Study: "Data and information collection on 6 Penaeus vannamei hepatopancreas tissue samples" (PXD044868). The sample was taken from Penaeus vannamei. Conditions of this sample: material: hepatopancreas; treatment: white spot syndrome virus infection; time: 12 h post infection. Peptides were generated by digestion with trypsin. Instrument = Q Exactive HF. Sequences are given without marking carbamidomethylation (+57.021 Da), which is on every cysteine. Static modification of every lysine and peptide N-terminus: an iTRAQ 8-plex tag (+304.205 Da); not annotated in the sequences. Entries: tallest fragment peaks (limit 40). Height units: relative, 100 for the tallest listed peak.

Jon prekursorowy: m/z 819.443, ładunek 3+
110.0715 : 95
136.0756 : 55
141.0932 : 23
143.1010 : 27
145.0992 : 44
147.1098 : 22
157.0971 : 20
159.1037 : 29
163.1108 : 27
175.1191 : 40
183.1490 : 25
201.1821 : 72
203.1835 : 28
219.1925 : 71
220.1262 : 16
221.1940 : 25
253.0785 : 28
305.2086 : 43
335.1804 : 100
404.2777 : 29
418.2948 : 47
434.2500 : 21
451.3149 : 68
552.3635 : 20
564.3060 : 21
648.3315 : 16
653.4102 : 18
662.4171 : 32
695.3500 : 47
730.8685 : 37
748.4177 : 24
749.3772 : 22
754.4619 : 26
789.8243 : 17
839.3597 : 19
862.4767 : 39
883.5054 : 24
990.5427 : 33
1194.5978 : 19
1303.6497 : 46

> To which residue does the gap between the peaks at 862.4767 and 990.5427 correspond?
The gap is 128.0660, which matches glutamine (Q), residue mass 128.0586.

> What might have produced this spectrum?
ISELN[+0.9840]QHFDALETTTK
Probability: 95%

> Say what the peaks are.
110.0715 is imm(H), 418.2948 is b1+, 451.3149 is y1+, 552.3635 is y2+, 564.3060 is b7++, 653.4102 is y3+, 695.3500 is b9++, 730.8685 is b10++, 754.4619 is y4+, 862.4767 is b5+, 883.5054 is y5+, 990.5427 is b6+

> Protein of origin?
Spectrin beta chain (C7M84_024728, A0A423U089), residues 1354 to 1369.

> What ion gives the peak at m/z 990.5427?
m/z 990.5427 = b6+; the first 6 residues (ISELNQ), charge 1+.

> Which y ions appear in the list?
y1, y2, y3, y4 and y5.

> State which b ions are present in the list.
b1, b5, b6, b7, b9 and b10.